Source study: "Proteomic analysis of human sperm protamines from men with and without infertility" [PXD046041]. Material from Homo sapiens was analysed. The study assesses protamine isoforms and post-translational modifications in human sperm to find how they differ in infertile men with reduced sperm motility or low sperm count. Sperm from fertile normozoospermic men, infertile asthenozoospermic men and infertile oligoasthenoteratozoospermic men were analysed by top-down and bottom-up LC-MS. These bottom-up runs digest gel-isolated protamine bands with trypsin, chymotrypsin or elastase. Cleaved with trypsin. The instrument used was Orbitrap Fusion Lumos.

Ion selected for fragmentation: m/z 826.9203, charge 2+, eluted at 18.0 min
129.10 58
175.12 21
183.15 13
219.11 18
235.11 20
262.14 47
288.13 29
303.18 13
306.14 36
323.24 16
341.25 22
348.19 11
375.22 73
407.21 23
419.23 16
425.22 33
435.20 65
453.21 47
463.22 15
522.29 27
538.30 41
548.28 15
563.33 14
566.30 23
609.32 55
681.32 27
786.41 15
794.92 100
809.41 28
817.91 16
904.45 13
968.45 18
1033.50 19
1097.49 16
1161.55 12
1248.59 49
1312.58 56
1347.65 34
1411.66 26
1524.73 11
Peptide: KLVSQEEM[+15.9949]EFIQR
ID confidence: 99%
Mods: oxidation on M8; Molecular formula: C71H117N19O24S; Precursor mass error: +1.3 ppm; Measured neutral mass: 1651.826 Da
Ion assignments:
129.10 58 unknown
175.12 21 y1
183.15 13 unknown
219.11 18 unknown
235.11 20 unknown
262.14 47 unknown
288.13 29 unknown
303.18 13 y2
306.14 36 unknown
323.24 16 b3-H2O
341.25 22 b3
348.19 11 unknown
375.22 73 unknown
407.21 23 unknown
419.23 16 unknown
425.22 33 unknown
435.20 65 unknown
453.21 47 unknown
463.22 15 unknown
522.29 27 unknown
538.30 41 unknown
548.28 15 unknown
563.33 14 y4
566.30 23 unknown
609.32 55 unknown
681.32 27 unknown
786.41 15 unknown
794.92 100 prec-CH4SO++
809.41 28 unknown
817.91 16 prec-H2O++
904.45 13 y7-CH4SO
968.45 18 y7
1033.50 19 unknown
1097.49 16 y8
1161.55 12 y9-CH4SO
1248.59 49 y10-CH4SO
1312.58 56 y10
1347.65 34 y11-CH4SO
1411.66 26 y11
1524.73 11 y12